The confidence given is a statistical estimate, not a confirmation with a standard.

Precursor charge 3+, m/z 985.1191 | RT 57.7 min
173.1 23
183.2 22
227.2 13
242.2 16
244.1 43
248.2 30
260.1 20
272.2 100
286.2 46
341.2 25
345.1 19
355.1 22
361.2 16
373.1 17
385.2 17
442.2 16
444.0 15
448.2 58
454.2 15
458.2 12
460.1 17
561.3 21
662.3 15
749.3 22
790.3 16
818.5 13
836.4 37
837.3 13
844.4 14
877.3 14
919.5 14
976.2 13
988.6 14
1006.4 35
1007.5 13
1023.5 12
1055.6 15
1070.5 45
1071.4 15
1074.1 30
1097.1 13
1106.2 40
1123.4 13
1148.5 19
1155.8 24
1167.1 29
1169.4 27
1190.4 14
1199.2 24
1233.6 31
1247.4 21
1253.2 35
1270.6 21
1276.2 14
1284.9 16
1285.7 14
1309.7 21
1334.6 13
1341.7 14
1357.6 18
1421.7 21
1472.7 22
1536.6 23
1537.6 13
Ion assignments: 248.2 y2+ | 361.2 y3+ | 448.2 y4+ | 561.3 y5+ | 662.3 y6+ | 749.3 y7+ | 836.4 y8+ | 1070.5 y10+ | 1233.6 y11+ | 1334.6 y12+ | 1421.7 y13+ | 1536.6 y14+ | 1055.6 y19++ | 1106.2 y20++ | 1155.8 y21++ | 1199.2 y22++ | 1284.9 y23++ | 1341.7 y24++ | 173.1 b2+ | 272.2 b3+ | 385.2 b4+ | 844.4 b8+ | 1253.2 b23++ | 1097.1 y20-H2O++ | 1276.2 y23-H2O++ | 244.1 a3+ | 837.3 y8+ M+1 | 1071.4 y10+ M+1 | 1537.6 y14+ M+1
Match: DGVLD[Carbamidomethyl]SVTDQDSKDSTYSM[Oxidation]SSTLSLTK
Assignment confidence: good, 85%
Competing matches: something unlisted - speculative, 15%
Modified residues: carbamidomethylation on D5 and oxidation on M19
Molecular formula: C120H197N31O53S
Calculated monoisotopic mass: 2952.3394 Da
Precursor mass error: -1.3 ppm
Explained intensity: 53%
Backbone bonds with an ion: 19 of 26
Neutral mass: 2952.335 Da
Order not shown by the fragments: D1-G2, D9-K13, S18-M19, T26-K27

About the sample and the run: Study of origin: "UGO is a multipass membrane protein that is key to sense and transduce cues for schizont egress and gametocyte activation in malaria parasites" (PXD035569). Source species: Plasmodium berghei ANKA. The sample: strain: ANKA; material: purified gametocytes; extract: co-immunoprecipitation, on-bead trypsin digest. Peptides were generated by digestion with trypsin. These spectra were measured on Orbitrap Fusion Lumos. The fragment scans are low resolution (about ±0.5 m/z).